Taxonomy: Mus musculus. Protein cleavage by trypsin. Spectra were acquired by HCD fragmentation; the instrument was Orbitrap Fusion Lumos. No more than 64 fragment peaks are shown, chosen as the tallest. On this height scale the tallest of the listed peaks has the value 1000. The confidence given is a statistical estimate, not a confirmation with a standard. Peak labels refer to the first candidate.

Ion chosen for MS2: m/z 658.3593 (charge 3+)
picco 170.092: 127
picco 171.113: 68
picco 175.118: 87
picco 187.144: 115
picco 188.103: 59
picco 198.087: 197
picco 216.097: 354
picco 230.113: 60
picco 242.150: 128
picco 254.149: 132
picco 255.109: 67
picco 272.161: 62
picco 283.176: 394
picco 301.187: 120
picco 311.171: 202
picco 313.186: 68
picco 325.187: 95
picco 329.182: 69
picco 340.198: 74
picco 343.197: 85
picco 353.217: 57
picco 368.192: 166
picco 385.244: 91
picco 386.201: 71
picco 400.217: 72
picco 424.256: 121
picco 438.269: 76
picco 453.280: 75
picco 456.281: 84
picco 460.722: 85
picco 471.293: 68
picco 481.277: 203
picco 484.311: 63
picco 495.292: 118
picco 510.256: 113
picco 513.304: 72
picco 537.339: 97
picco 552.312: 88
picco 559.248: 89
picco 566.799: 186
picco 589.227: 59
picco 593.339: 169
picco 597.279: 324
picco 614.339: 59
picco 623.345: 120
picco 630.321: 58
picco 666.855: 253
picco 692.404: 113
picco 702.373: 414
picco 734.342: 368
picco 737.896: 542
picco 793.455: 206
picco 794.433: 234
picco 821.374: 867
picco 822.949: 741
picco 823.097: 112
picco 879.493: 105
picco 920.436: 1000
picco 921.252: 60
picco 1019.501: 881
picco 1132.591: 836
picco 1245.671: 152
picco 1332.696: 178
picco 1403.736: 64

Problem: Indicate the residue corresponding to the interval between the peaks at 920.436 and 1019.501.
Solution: Measured gap 99.065 versus residue mass 99.068: a match to valine (V).

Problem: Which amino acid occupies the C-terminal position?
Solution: R (arginine).

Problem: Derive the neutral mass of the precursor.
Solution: 1972.056 Da. Working: subtract the proton mass 1.00728 from the m/z, then multiply by 3.

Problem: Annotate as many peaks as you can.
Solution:
y1: 175.12
y5: 597.28
y6: 734.34
y7: 821.37
y8: 920.44
y8^2: 460.72
y9: 1019.50
y9^2: 510.26
y10: 1132.59
y10^2: 566.80
y11: 1245.67
y11^2: 623.35
y12: 1332.70
y12^2: 666.86
y13: 1403.74
y13^2: 702.37
y14^2: 737.90
y15^2: 794.43
y16^2: 822.95
y17^2: 879.49
b3: 216.10
b4: 329.18
b5: 386.20
y11-H2O^2: 614.34
b3-H2O: 198.09
b4-H2O: 311.17
b5-H2O: 368.19
b6-H2O: 481.28
b7-H2O: 552.31
a3: 188.10
a4: 301.19
int(LG): 171.11
int(AAS): 230.11
int(GLA): 242.15
int(GTL-H2O): 254.15
int(GTL): 272.16
int(GLAA): 313.19
int(LAAS): 343.20
int(TLGL): 385.24

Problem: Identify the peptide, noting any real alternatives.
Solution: GGTLGLAASILVVSHGAYMR [0.99]